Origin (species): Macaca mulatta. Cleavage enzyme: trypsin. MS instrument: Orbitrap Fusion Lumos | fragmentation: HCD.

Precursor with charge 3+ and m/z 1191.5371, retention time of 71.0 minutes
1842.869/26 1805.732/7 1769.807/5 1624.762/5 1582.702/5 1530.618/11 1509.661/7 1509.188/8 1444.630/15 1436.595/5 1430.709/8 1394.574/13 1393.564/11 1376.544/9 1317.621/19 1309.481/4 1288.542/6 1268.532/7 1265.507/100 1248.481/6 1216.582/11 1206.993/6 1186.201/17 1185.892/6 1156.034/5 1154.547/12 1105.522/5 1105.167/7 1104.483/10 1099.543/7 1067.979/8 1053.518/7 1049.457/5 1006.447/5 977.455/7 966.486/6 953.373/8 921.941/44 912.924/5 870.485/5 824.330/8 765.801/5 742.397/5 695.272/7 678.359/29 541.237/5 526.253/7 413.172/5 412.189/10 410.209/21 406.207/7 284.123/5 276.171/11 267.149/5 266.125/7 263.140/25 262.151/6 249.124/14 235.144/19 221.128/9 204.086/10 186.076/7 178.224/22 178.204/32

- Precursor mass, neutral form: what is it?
  3571.589 Da, the result of (m/z minus 1.00728) times 3.

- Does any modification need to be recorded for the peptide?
  Yes. To report: carbamidomethylation on C23.

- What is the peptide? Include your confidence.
  1. VYFFKGKQYWEYQFQHQPSQEEC(cam)EGSSR (high, 99%)

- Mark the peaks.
  y2 at 262.15, y4 at 406.21, y6 at 695.27, y7 at 824.33, y8 at 953.37, y11 at 1265.51, y12 at 1393.56, y13 at 1530.62, y13(2+) at 765.80, y15 at 1805.73, y23(2+) at 1444.63, b2 at 263.14, b3 at 410.21, b6 at 742.40, b7 at 870.49, b17(2+) at 1154.55, y11-NH3 at 1248.48, y12-NH3 at 1376.54, a2 at 235.14, y12 13C at 1394.57
Likely also present: TFYEPGEEITYSC(cam)KPGYVSR (2+, m/z 1192.05): b2 at 249.12, b3 at 412.19, y6 at 678.36, y8 at 966.49, y9 at 1053.52, y10 at 1216.58, y11 at 1317.62, y12 at 1430.71, y16 at 1842.87